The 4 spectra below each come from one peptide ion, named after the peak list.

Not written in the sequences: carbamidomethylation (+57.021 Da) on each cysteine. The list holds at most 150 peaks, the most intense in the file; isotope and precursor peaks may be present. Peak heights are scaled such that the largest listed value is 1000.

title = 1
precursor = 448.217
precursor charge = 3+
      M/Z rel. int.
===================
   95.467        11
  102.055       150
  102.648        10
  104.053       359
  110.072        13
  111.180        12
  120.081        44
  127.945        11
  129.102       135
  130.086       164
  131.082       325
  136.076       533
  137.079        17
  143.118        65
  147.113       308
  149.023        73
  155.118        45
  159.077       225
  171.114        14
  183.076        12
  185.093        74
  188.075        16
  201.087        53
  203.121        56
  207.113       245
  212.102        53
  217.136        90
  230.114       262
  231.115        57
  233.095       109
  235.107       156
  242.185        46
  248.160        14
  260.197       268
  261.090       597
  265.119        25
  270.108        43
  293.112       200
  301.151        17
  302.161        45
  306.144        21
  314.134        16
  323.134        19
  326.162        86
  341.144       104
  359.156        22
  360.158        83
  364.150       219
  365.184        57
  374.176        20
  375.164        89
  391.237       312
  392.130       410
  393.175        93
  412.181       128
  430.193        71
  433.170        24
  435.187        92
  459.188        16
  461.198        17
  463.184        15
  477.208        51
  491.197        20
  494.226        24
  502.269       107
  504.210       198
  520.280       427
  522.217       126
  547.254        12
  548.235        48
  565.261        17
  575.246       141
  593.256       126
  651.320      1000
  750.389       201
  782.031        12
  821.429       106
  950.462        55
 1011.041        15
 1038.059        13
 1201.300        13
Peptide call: SAAYEAVMEMIK [0.99]
Modifications: none; Formula: C58H95N13O19S2; Backbone bonds with an ion: 10 of 11; Measured neutral mass: 1341.629 Da; Order not fixed by the main ion series: S1-A2
Fragment annotation: 651.320 [y5] | 261.090 [int. ME] | 136.076 [imm(Y)] | 520.280 [y4] | 392.130 [int. MEM] | 104.053 [imm(M)] | 131.082 [a2] | 391.237 [y3] | 147.113 [y1] | 260.197 [y2] | 230.114 [b3] | 207.113 [int. AY-CO] | 159.077 [b2] | 364.150 [int. AYE] | 750.389 [y6] | 293.112 [int. YE] | 504.210 [b5-H2O] | 130.086 [y1-NH3] | 235.107 [int. AY] | 102.055 [imm(E)] | 575.246 [b6-H2O] | 129.102 [y1-H2O] | 522.217 [b5] | 593.256 [b6] | 233.095 [int. ME-CO] | 502.269 [y4-H2O] | 821.429 [y7] | 393.175 [b4] | 435.187 [int. AAYE] | 375.164 [b4-H2O] | 326.162 [y5^2+] | 360.158 [int. VME] | 143.118 [int. AV-CO] | 365.184 [a4] | 231.115 [int. VM] | 203.121 [int. VM-CO] | 950.462 [y8] | 201.087 [int. EA] | 212.102 [b3-H2O] | 242.185 [y2-H2O] | 265.119 [int. YE-CO] | 494.226 [a5] | 306.144 [int. AAY] | 374.176 [int. EMI] | 491.197 [int. VMEM] | 565.261 [a6] | 137.079 [imm(Y) M+1] | 171.114 [int. AV] | 183.076 [int. EA-H2O]

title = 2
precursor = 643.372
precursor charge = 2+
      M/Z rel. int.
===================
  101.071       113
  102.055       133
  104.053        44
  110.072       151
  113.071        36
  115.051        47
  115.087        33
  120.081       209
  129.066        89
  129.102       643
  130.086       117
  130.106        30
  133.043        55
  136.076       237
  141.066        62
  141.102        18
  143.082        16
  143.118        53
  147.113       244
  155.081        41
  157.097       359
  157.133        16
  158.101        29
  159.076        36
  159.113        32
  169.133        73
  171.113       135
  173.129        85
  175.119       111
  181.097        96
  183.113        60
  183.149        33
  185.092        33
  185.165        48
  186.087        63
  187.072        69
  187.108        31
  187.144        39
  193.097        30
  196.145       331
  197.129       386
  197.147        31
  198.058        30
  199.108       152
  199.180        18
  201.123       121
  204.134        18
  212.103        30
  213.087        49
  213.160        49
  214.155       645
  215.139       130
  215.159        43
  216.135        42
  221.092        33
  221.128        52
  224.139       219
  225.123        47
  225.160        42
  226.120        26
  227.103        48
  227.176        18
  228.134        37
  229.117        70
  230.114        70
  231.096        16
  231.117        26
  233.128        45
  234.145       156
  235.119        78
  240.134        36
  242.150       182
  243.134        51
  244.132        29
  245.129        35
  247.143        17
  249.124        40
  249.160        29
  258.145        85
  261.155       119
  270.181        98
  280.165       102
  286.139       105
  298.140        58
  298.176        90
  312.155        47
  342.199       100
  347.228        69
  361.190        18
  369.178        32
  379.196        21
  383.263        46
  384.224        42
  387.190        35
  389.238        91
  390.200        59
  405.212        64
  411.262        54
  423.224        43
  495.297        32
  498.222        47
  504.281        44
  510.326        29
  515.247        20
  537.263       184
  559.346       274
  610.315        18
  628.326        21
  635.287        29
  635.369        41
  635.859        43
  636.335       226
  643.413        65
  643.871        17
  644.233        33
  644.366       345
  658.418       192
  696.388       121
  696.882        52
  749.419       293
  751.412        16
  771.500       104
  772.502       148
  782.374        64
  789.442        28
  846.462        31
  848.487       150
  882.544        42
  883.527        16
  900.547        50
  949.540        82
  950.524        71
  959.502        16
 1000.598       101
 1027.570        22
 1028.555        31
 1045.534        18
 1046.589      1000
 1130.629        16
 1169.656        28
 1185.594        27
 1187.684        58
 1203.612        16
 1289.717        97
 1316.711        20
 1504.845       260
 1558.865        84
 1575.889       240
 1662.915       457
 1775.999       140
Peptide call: VGETQLVGLLEK [0.99]
Modifications: none; Formula: C57H100N14O19; Backbone bonds with an ion: 8 of 11; Measured neutral mass: 1284.729 Da; Order not fixed by the main ion series: V1-G2, G8-L9, L10-E11
Fragment annotation: 129.102 [a2] | 157.097 [b2] | 559.346 [y5] | 147.113 [y1] | 658.418 [y6] | 102.055 [imm(E)] | 130.086 [y1-NH3] | 101.071 [imm(Q)] | 286.139 [b3] | 771.500 [y7] | 1000.598 [y9] | 389.238 [y3] | 258.145 [a3] | 498.222 [b5-NH3] | 882.544 [y8-NH3] | 387.190 [b4] | 369.178 [b4-H2O] | 130.106 [a2 M+1] | 158.101 [b2 M+1] | 1169.656 [y11-NH3] | 628.326 [b6] | 515.247 [b5] | 610.315 [b6-H2O]

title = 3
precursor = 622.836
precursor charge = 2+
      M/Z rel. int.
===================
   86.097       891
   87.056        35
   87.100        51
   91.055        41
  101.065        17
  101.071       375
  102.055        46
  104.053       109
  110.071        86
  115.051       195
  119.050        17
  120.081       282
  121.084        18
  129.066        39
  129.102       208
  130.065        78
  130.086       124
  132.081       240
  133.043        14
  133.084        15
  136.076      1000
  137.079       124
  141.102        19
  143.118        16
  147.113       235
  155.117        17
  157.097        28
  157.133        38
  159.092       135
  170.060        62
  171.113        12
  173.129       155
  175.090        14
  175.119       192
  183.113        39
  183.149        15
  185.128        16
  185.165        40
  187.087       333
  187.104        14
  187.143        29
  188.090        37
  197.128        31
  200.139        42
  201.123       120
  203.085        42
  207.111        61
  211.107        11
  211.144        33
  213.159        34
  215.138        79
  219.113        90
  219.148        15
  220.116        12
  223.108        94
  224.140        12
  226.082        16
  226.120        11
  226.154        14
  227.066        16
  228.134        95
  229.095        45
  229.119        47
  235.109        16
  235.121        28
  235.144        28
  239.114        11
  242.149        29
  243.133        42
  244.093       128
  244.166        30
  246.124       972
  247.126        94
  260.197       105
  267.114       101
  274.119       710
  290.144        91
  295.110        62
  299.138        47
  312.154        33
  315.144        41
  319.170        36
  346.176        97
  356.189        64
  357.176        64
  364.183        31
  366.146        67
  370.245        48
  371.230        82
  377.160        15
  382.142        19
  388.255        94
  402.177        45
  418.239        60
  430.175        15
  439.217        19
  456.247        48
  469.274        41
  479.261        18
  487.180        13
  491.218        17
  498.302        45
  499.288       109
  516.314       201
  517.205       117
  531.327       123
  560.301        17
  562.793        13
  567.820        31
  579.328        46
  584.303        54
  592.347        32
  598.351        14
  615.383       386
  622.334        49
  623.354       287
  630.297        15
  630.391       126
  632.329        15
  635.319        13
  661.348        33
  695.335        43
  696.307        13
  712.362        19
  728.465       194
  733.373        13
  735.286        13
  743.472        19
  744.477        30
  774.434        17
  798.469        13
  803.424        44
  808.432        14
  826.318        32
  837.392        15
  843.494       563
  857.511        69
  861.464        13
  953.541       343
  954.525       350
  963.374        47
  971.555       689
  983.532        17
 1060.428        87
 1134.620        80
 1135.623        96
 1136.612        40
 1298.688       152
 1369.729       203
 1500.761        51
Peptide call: SWQDIVQQIK [0.99]
Modifications: none; Formula: C56H89N15O17; Backbone bonds with an ion: 8 of 9; Measured neutral mass: 1243.657 Da; Order not fixed by the main ion series: S1-W2
Fragment annotation: 246.124 [a2] | 86.097 [imm(L/I)] | 274.119 [b2] | 971.555 [y8] | 843.494 [y7] | 615.383 [y5] | 101.071 [imm(Q)] | 954.525 [y8-NH3] | 953.541 [y8-H2O] | 147.113 [y1] | 129.102 [y1-H2O] | 516.314 [y4] | 728.465 [y6] | 159.092 [imm(W)] | 244.093 [int. QD] | 130.086 [y1-NH3] | 201.123 [int. DI-CO] | 517.205 [b4] | 499.288 [y4-NH3] | 260.197 [y2] | 228.134 [int. VQ] | 247.126 [a2 M+1] | 388.255 [y3] | 371.230 [y3-NH3] | 357.176 [int. QDI] | 87.100 [imm(L/I) M+1] | 370.245 [y3-H2O] | 456.247 [int. QDIV] | 229.119 [int. DI] | 402.177 [b3] | 498.302 [y4-H2O] | 200.139 [int. VQ-CO] | 315.144 [int. WQ] | 469.274 [int. IVQQ] | 185.165 [int. IV-CO] | 213.159 [int. IV] | 242.149 [int. QI] | 430.175 [int. WQD] | 598.351 [y5-NH3]

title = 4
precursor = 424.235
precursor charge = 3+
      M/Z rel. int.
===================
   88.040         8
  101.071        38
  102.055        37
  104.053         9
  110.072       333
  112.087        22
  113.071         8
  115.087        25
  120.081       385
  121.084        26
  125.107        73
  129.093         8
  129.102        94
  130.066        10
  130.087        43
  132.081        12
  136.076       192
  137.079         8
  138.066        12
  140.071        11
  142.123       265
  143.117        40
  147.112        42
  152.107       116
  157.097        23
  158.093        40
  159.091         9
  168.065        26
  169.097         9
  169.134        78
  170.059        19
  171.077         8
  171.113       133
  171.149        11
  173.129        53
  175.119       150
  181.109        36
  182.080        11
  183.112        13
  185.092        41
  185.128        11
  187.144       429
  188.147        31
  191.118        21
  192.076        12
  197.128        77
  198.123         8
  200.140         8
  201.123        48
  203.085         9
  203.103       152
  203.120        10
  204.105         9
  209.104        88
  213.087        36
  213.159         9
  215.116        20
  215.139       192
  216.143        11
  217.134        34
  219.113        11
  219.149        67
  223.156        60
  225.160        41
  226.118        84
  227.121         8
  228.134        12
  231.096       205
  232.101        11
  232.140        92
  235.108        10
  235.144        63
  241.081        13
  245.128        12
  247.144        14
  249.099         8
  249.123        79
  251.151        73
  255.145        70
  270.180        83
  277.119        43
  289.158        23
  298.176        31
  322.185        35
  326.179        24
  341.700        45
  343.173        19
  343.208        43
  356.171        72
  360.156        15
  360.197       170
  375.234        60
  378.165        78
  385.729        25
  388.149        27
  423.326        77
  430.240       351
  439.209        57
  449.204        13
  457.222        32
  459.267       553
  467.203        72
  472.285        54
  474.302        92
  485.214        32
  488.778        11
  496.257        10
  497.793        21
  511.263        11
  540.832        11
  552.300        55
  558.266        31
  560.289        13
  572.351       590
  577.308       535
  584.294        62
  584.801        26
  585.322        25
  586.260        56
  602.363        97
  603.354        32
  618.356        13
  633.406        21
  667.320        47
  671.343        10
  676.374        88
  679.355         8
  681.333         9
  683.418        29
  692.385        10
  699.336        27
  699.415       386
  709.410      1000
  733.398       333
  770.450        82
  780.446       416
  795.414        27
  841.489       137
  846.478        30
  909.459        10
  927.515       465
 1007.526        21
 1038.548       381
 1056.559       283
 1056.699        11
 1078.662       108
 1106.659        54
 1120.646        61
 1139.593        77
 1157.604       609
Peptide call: LTEFAHIVQGR [0.99]
Modifications: none; Formula: C57H91N17O16; Backbone bonds with an ion: 10 of 10; Measured neutral mass: 1269.683 Da; Order not fixed by the main ion series: none
Fragment annotation: 709.410 [y6] | 1157.604 [y10] | 572.351 [y5] | 459.267 [y4] | 927.515 [y8] | 187.144 [a2] | 780.446 [y7] | 120.081 [imm(F)] | 1038.548 [y9-H2O] | 110.072 [imm(H)] | 1056.559 [y9] | 231.096 [int. TE] | 215.139 [b2] | 360.197 [y3] | 203.103 [int. TE-CO] | 175.119 [y1] | 232.140 [y2] | 209.104 [int. AH] | 249.123 [int. EF-CO] | 378.165 [int. TEF] | 1139.593 [y10-H2O] | 197.128 [b2-H2O] | 251.151 [int. HI] | 356.171 [int. FAH] | 223.156 [int. HI-CO] | 277.119 [int. EF] | 158.093 [y1-NH3] | 101.071 [imm(Q)] | 102.055 [imm(E)] | 213.087 [int. TE-H2O] | 181.109 [int. AH-CO] | 322.185 [int. AHI] | 485.214 [int. EFAH] | 188.147 [a2 M+1] | 121.084 [imm(F) M+1] | 112.087 [imm(R-NH3)] | 191.118 [int. FA-CO] | 215.116 [y2-NH3] | 343.173 [y3-NH3] | 360.156 [int. TEF-H2O] | 449.204 [int. TEFA] | 228.134 [int. VQ] | 219.113 [int. FA] | 216.143 [b2 M+1] | 232.101 [int. TE M+1] | 692.385 [y6-NH3] | 681.333 [b6-H2O] | 204.105 [int. TE-CO M+1] | 213.159 [int. IV] | 200.140 [int. VQ-CO]

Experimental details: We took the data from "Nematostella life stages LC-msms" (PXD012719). Sample: Nematostella vectensis. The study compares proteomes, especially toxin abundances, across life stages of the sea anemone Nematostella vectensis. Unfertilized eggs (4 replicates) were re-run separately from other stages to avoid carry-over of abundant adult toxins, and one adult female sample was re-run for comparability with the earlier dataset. Digestion protease: trypsin. For these measurements the instrument was Q Exactive. Multiply charged fragments may be listed at their singly charged m/z, since the data were charge-deconvoluted.